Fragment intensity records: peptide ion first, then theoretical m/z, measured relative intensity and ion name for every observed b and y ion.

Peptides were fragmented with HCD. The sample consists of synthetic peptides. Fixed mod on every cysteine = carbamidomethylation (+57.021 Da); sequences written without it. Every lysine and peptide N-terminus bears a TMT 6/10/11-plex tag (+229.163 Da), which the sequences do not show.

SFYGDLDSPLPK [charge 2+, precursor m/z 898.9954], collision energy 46
317.202	86	b1
376.276	33	y1
464.271	42	b2
473.328	100	y2
586.413	3	y3
627.334	16	b3
683.465	3	y4
684.355	10	b4
770.497	2	y5
799.382	57	b5
912.466	4	b6
1027.493	19	b7
1114.525	2	b8

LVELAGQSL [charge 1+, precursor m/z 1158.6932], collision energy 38
219.134	1	y2
343.254	66	b1
442.323	42	b2
571.365	100	b3
684.449	33	b4
755.486	15	b5
812.508	8	b6
940.567	3	b7

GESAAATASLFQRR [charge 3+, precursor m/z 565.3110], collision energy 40
175.119	65	y1
287.192	4	b1
303.677	3	y4^2
331.220	6	y2
360.219	5	y5^2
403.735	8	y6^2
416.234	14	b2
439.254	6	y7^2
459.279	3	y3
489.778	3	y8^2
503.266	29	b3
525.296	5	y9^2
560.815	6	y10^2
574.303	89	b4
596.333	3	y11^2
606.347	6	y4
639.849	11	y12^2
645.341	100	b5
716.378	49	b6
719.431	5	y5
760.407	14	b13^2
806.463	10	y6
817.425	15	b7
877.500	5	y7
888.462	6	b8
975.494	9	b9
978.548	5	y8
1049.585	4	y9
1088.578	2	b10
1120.622	3	y10
1363.706	2	b12

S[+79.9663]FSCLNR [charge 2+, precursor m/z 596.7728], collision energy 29
175.119	100	y1
289.162	23	y2
397.169	65	b1
402.246	21	y3
544.237	5	b2
562.277	33	y4
631.269	12	b3
649.309	36	y5
791.300	15	b4
796.377	57	y6
904.384	15	b5

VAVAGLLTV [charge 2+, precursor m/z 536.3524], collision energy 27
118.086	2	y1
219.134	60	y2
329.239	1	b1
332.218	4	y3
499.344	5	b3
570.381	7	b4
627.403	40	b5
740.487	100	b6
853.571	57	b7
954.619	3	b8

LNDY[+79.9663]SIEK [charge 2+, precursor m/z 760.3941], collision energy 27
343.254	60	b1
376.276	77	y1
457.297	25	b2
505.318	25	y2
572.324	100	b3
589.271	4	y7^2
618.402	9	y3
705.434	11	y4
815.354	14	b4
948.464	74	y5
1015.470	10	b6
1063.491	13	y6
1144.512	31	b7
1177.534	29	y7

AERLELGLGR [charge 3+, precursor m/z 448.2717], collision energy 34
175.119	42	y1
201.627	1	y4^2
232.140	15	y2
258.169	5	y5^2
293.679	50	b3^2
301.207	12	b1
345.224	10	y3
350.221	5	b4^2
402.246	100	y4
414.742	50	b5^2
430.250	24	b2
457.283	39	y8^2
471.285	9	b6^2
499.795	58	b7^2
515.330	75	y5
521.804	8	y9^2
556.337	39	b8^2
584.848	56	b9^2
644.373	24	y6
757.457	15	y7
998.583	2	b7

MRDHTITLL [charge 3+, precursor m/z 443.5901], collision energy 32
132.102	51	y1
245.186	10	y2
316.673	5	b3^2
385.202	10	b4^2
435.726	36	b5^2
492.268	58	b6^2
542.792	100	b7^2
599.334	20	b8^2
632.339	7	b3

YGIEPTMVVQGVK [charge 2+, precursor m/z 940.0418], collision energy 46
376.276	44	y1
393.234	48	b1
450.255	100	b2
475.344	6	y2
532.366	18	y3
563.339	38	b3
660.424	7	y4
692.382	44	b4
759.493	6	y5
789.434	8	b5
890.482	16	b6
1021.523	8	b7
1120.591	3	b8

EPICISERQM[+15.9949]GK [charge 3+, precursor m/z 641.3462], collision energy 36
359.213	100	b1
376.276	14	y1
432.750	11	y5^2
433.297	33	y2
456.266	7	b2
540.787	3	y7^2
569.350	24	b3
580.333	6	y3
597.329	6	y8^2
607.824	19	b8^2
671.853	7	b9^2
677.344	8	y9^2
708.391	10	y4
729.380	31	b4
733.886	3	y10^2
782.413	49	y11^2
842.464	28	b5
929.496	10	b6
1058.539	12	b7
1342.699	8	b9

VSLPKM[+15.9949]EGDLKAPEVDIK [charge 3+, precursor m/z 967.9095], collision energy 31
329.239	31	b1
376.276	38	y1
416.271	23	b2
489.360	100	y2
529.355	31	b3
604.387	8	y3
679.426	8	y8^2
703.455	15	y4
716.400	23	b9^2
735.968	92	y9^2
821.993	15	y11^2
929.551	54	y6
951.570	31	b11^2
960.032	8	y13^2
987.089	31	b12^2
1000.588	15	y7
1187.187	15	y15^2
1207.184	23	b16^2

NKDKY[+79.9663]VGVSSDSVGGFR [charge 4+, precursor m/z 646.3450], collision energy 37
175.119	25	y1
322.187	2	y2
344.213	5	b1
351.239	7	b2^2
379.209	7	y3
391.923	8	b4^3
408.753	51	b3^2
436.230	57	y4
472.933	13	b5^3
505.956	20	b6^3
524.963	28	b7^3
535.299	19	y5
557.986	36	b8^3
586.997	10	b9^3
616.007	4	b10^3
622.331	100	y6
654.350	53	b11^3
683.360	20	b12^3
708.896	4	b5^2
716.383	3	b13^3
735.390	7	b14^3
737.358	21	y7
747.056	5	y16^3
754.398	4	b15^3
758.431	8	b6^2
786.941	7	b7^2
803.420	24	b16^3
816.498	4	b3
824.390	21	y8
836.476	5	b8^2
883.937	15	y14^2
911.422	34	y9
941.451	3	y15^2
981.021	4	b11^2
1010.490	5	y10
1067.512	12	y11
1166.580	5	y12

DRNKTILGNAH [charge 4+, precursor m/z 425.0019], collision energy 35
156.077	100	y1
227.114	10	y2
251.153	3	b2^2
256.135	1	y5^2
345.197	38	b1
358.554	2	b5^3
396.248	3	b6^3
398.178	5	y4
433.943	3	b7^3
451.604	1	y10^3
452.950	12	b8^3
490.965	80	b9^3
511.262	5	y5
514.644	25	b10^3
537.327	2	b5^2
593.869	2	b6^2
624.346	2	y6
650.411	2	b7^2
678.922	9	b8^2
735.943	26	b9^2